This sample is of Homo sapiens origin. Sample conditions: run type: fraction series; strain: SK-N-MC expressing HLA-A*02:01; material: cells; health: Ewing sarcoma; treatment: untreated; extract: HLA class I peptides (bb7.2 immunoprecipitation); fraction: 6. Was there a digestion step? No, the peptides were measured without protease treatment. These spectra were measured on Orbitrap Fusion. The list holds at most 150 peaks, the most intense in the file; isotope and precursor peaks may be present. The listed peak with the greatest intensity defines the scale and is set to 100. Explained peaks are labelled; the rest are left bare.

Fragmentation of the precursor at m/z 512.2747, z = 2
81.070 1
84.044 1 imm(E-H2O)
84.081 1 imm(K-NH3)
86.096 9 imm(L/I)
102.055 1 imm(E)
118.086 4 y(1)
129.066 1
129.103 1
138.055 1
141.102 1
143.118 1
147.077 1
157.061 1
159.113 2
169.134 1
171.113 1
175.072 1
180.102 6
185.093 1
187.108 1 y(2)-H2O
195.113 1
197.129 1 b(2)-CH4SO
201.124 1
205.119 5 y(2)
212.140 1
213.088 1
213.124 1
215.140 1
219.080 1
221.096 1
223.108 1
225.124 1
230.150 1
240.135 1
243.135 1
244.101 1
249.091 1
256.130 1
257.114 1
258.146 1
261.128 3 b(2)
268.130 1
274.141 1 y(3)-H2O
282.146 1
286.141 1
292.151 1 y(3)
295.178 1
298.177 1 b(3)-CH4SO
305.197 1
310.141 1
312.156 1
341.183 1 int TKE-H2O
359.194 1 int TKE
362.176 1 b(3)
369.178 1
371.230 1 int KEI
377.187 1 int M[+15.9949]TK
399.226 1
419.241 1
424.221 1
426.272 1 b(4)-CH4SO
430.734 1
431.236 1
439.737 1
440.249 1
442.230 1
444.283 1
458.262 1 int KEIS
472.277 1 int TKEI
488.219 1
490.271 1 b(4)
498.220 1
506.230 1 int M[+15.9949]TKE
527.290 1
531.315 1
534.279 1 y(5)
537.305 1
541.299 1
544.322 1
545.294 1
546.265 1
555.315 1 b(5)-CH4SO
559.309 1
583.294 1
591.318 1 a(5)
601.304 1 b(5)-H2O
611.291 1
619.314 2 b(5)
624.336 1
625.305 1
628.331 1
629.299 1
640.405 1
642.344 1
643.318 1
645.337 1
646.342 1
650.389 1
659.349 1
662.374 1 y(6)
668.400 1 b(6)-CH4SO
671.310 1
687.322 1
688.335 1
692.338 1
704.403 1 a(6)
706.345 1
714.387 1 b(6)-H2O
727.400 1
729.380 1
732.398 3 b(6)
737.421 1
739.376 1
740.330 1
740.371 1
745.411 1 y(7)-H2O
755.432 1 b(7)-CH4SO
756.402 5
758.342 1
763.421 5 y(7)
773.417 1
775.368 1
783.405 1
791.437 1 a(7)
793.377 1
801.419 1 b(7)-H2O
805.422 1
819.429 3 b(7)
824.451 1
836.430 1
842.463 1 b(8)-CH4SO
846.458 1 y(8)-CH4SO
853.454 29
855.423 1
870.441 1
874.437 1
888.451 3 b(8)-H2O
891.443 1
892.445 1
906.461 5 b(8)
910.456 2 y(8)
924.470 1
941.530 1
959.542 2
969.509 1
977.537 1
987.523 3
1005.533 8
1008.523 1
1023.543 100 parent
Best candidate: LM[+15.9949]TKEISSV
Confidence in the match: secure
PTMs: oxidation on M2
Molecular formula: C43H78N10O16S
Theoretical neutral mass: 1022.5318 Da
Explained intensity: 64%
Bond coverage: 8 of 8
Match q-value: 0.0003
Neutral mass: 1022.535 Da
Residues the ladder does not order: none